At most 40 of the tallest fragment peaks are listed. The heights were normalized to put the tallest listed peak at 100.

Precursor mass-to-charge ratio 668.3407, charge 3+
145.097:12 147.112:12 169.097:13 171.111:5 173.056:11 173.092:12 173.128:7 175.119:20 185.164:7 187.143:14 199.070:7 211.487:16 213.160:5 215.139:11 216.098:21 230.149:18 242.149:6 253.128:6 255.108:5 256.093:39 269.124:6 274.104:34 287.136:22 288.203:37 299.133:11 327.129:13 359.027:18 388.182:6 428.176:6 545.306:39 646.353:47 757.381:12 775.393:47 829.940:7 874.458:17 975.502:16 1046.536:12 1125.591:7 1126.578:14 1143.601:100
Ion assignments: [(1143.601, "y11"), (256.093, "b3-H2O"), (274.104, "b3"), (287.136, "int ATN"), (216.098, "int TN"), (175.119, "y1"), (230.149, "int TK"), (874.458, "y8"), (975.502, "y9"), (1126.578, "y11-NH3"), (187.143, "int TL-CO"), (327.129, "b4-H2O"), (169.097, "int PA"), (145.097, "int TA-CO"), (173.092, "int TA"), (1046.536, "y10"), (173.056, "b2"), (215.139, "int TL"), (829.940, "y16++"), (1125.591, "y11-H2O"), (388.182, "int TATN"), (428.176, "b5-H2O"), (269.124, "int ATN-H2O")]
Proposed sequence: GN[+0.9840]TATNATKPATLETGAEVR
P(correct): 90%
PTMs: deamidation on N2 | Formula: C82H139N25O33 | Calculated mass: 2001.9967 Da | Mass error: +1.8 ppm | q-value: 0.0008

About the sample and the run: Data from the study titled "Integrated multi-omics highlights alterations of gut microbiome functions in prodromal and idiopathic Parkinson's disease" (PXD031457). Recorded for this sample: organism: human gut metagenome; material: feces. The protein sample was treated with trypsin for digestion. Spectra from Q Exactive HF.